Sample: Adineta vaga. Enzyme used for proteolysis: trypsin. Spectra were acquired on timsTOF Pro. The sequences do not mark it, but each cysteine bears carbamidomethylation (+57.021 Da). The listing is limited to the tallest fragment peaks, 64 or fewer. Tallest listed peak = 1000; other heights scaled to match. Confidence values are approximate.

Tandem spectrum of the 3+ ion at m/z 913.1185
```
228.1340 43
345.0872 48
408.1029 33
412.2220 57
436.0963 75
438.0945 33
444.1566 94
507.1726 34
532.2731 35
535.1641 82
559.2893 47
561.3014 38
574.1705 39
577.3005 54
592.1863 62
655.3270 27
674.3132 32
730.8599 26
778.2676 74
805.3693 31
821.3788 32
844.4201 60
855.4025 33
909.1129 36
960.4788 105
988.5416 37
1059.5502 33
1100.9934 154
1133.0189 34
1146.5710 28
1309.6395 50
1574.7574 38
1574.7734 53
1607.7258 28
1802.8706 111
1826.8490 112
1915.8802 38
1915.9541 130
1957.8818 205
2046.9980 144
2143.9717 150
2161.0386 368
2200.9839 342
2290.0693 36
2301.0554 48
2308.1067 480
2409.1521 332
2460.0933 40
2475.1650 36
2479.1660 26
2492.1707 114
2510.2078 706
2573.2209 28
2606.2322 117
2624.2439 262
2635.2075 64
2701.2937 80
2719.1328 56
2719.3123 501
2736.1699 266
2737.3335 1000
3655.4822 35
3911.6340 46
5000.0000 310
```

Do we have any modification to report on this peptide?
No, none.

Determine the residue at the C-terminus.
Lysine, K.

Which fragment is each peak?
228.1340 is b2+; 412.2220 is b4-H2O+; 559.2893 is b5-H2O+; 561.3014 is y4+; 577.3005 is b5+; 674.3132 is b6-NH3+; 730.8599 is y12++; 844.4201 is y14++; 988.5416 is y8+; 1574.7574 is y13+; 1802.8706 is y15+; 1915.9541 is y16+; 2046.9980 is y17+; 2161.0386 is y18+; 2308.1067 is y19+; 2409.1521 is y20+; 2492.1707 is b21+; 2510.2078 is y21+; 2573.2209 is b22-H2O+; 2606.2322 is y22-H2O+; 2624.2439 is y22+; 2737.3335 is prec+

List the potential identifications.
INTTFNMLDLNHDGYIAKDEWVK
P(correct): 0.99
Close rivals: -

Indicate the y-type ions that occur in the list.
y4, y8, y12, y13, y14, y15, y16, y17, y18, y19, y20, y21 and y22.

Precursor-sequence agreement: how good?
Calculated m/z 913.1145 implies an error of +4.4 ppm.

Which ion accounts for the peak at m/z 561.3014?
What appears at m/z 561.3014 is y4+, namely the last 4 residues (EWVK), charge 1+.